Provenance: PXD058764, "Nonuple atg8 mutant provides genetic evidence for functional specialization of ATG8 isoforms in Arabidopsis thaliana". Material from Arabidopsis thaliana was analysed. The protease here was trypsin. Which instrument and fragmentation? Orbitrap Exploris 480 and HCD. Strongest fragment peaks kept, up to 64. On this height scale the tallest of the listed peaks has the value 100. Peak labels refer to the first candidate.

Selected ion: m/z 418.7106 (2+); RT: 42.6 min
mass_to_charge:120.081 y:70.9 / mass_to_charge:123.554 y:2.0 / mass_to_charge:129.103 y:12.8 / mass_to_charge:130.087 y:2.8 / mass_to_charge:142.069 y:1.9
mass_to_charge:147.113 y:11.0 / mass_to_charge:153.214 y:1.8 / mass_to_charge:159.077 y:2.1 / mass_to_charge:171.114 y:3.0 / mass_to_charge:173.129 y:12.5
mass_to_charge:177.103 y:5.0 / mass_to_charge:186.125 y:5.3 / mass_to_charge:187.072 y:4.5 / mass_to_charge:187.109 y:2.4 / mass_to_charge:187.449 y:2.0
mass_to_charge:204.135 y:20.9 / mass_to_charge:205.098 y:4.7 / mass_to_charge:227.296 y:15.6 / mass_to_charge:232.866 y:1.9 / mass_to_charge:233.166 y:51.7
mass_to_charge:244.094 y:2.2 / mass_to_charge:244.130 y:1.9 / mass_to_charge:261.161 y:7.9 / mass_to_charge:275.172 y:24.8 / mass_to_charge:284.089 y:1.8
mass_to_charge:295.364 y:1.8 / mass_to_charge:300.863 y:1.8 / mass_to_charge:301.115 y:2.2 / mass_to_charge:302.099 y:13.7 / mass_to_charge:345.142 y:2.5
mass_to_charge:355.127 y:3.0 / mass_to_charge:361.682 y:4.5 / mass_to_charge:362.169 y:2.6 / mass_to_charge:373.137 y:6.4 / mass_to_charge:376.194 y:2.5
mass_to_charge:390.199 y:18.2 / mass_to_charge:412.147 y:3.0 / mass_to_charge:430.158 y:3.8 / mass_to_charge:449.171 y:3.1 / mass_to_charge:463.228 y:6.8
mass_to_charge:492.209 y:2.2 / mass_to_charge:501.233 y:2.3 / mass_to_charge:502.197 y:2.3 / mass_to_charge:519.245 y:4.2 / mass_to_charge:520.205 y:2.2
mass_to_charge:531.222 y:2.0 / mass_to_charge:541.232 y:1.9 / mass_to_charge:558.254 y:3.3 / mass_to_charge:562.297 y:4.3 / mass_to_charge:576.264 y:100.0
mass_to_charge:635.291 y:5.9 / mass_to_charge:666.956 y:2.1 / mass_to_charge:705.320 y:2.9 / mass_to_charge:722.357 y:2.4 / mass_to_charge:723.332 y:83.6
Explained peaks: y1 at 147.113 | y2 at 204.135 | y3 at 275.172 | y4 at 390.199 | y5 at 519.245 | y6 at 576.264 | y7 at 723.332 | y7++ at 362.169 | b2 at 261.161 | y1-H2O at 129.103 | y1-NH3 at 130.087 | y2-H2O at 186.125 | y2-NH3 at 187.109 | y5-H2O at 501.233 | y6-H2O at 558.254 | y7-H2O at 705.320 | a2 at 233.166 | int(GE-CO) at 159.077 | int(FG-CO) at 177.103 | int(GE) at 187.072 | int(FG) at 205.098 | int(DAG) at 244.094 | int(GED-H2O) at 284.089 | int(GED) at 302.099 | int(GEDA) at 373.137 | int(FGED) at 449.171 | imm. F at 120.081
Top hit: IFGEDAGK, 0.99
Formula: C37H57N9O13
Calculated monoisotopic mass: 835.4076 Da
Precursor error: -1.1 ppm
Matched intensity: 83%
Backbone bonds with an ion: 7 of 7
Order not fixed by the main ion series: none